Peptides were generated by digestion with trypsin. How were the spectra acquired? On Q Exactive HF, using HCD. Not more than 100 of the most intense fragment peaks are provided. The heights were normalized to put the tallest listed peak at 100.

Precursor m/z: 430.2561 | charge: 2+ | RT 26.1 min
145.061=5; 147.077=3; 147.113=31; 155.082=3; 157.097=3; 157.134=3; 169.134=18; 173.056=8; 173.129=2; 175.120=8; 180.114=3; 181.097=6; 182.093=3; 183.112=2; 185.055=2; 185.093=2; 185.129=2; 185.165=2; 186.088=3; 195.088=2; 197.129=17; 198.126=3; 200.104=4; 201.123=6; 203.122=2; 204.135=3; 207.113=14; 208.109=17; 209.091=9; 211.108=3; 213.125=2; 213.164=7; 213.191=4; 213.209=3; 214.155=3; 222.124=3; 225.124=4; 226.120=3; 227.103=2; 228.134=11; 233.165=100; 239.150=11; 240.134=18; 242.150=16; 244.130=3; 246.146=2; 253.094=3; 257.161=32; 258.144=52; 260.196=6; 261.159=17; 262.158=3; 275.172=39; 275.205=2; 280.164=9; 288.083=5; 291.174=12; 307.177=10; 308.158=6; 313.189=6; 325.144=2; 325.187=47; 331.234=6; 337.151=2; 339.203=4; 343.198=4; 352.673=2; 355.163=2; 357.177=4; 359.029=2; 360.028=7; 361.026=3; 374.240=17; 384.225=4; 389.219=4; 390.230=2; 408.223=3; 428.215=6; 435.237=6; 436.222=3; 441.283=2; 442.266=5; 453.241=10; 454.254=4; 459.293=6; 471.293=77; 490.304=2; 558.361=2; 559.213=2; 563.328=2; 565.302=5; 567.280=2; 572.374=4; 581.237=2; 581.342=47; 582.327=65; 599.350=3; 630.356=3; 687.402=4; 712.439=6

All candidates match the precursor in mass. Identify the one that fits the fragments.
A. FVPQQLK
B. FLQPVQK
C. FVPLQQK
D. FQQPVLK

The answer is B.

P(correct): 99%
Ions assigned: 233.165 is a2; 471.293 is y4; 582.327 is y5-NH3; 258.144 is y2-NH3; 325.187 is internal-QPV; 275.172 is y2; 257.161 is y2-H2O; 147.113 is y1; 169.134 is internal-PV-CO; 197.129 is internal-PV; 374.240 is y3; 261.159 is b2; 242.150 is internal-LQ; 228.134 is internal-VQ; 712.439 is y6; 339.203 is internal-LQP; 389.219 is b3; 226.120 is internal-QP; 599.350 is y5; 198.126 is internal-QP-CO; 214.155 is internal-LQ-CO